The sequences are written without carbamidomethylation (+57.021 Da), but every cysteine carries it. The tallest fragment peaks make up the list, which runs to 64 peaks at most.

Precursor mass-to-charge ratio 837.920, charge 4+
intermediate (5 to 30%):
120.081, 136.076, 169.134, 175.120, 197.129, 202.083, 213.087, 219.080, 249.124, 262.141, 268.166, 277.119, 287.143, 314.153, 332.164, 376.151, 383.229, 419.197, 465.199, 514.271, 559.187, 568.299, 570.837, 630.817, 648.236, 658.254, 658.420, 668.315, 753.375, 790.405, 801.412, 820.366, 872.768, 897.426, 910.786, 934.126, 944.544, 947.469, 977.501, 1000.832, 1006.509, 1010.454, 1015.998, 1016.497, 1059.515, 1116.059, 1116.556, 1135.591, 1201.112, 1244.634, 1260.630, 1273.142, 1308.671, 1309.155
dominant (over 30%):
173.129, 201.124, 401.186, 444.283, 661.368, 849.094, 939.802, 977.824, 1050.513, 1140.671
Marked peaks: 173.129 a2; 201.124 b2; 202.083 int SN; 219.080 int MS; 262.141 y2; 314.153 b3-H2O; 332.164 b3; 401.186 b4-H2O; 419.197 b4; 514.271 b5-H2O; 630.817 y10 2+; 661.368 y5; 753.375 y13 2+; 790.405 y6; 849.094 y24 3+; 872.768 y25 3+; 910.786 y26 3+; 939.802 y27 3+; 947.469 y17 2+; 977.501 y28 3+; 1006.509 y29 3+; 1015.998 y18 2+; 1016.497 y18 2+ 13C; 1050.513 y19-H2O 2+; 1059.515 y19 2+; 1116.059 y20 2+; 1116.556 y20 2+ 13C; 1201.112 y22 2+; 1244.634 y23 2+; 1260.630 y10; 1273.142 y24 2+; 1308.671 y25 2+
Peptide: SLMSISNAGSGLLSHSSTLTGSPIMEEKRDDK (confident)
Mods: none | Chemical formula: C138H234N40O52S2 | Monoisotopic mass: 3347.6337 Da | Bonds covered: 18 of 31 | Protein: Angiomotin (AMOT, Q4VCS5) | Protein positions: 787-818 | Species: Homo sapiens | Neutral mass: 3347.651 Da | Residues the ladder does not order: S1-L2, G11-L12, S16-L19, T20-S22, P23-E26, K28-D30, D31-K32

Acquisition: The sample was obtained from Homo sapiens. Enzyme used for proteolysis: trypsin. Fragmentation used: HCD.